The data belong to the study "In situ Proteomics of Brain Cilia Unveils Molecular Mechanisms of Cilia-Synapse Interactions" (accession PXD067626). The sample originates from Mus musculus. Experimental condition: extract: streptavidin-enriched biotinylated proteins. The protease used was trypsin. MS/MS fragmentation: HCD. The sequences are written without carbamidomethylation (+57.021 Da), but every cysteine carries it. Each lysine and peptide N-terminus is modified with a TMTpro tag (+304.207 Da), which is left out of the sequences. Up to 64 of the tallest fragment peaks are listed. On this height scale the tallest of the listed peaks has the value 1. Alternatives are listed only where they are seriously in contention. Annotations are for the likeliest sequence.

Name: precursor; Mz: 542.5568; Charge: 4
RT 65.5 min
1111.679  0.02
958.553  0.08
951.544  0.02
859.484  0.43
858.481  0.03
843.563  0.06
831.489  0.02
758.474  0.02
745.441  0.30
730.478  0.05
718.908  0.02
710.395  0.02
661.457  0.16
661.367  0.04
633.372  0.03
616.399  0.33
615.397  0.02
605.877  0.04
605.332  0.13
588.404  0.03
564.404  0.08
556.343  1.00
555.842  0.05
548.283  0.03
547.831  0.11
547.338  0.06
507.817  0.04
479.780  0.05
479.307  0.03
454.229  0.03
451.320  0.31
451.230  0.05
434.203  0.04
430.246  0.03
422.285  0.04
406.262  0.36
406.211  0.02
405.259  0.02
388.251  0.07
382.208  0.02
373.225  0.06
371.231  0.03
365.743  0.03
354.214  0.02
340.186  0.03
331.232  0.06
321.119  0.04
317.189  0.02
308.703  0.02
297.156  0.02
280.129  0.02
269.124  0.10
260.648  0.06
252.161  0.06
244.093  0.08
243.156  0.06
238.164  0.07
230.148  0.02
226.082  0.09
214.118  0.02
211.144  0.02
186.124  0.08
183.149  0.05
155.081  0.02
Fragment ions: 155.081 = PG internal, 183.149 = PL-CO internal, 186.124 = NV-CO internal, 211.144 = PL internal, 214.118 = NV internal, 226.082 = EN-H2O internal, 244.093 = EN internal, 269.124 = PGN internal, 331.232 = y3 2+, 340.186 = PLE internal, 365.743 = y4-H3PO4 2+, 382.208 = PGNL internal, 406.262 = b1, 422.285 = y5-H3PO4 2+, 451.320 = y1, 454.229 = PLEN internal, 479.307 = y6-H3PO4 2+, 507.817 = y7-H3PO4 2+, 556.343 = y8-H3PO4 2+, 564.404 = y2, 588.404 = a3, 605.332 = y8 2+, 605.877 = y9-H3PO4 2+, 616.399 = b3, 661.457 = y3, 730.478 = y4-H3PO4, 745.441 = b4, 831.489 = a5, 843.563 = y5-H3PO4, 859.484 = b5, 958.553 = b6, 1111.679 = y8-H3PO4
Candidate: TPLENVPGNLS[+79.9663]PIK
Est. probability: 99%
Precursor error: +1.6 ppm
Backbone bonds with an ion: 8 of 13
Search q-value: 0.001
Precursor neutral mass: 2166.198 Da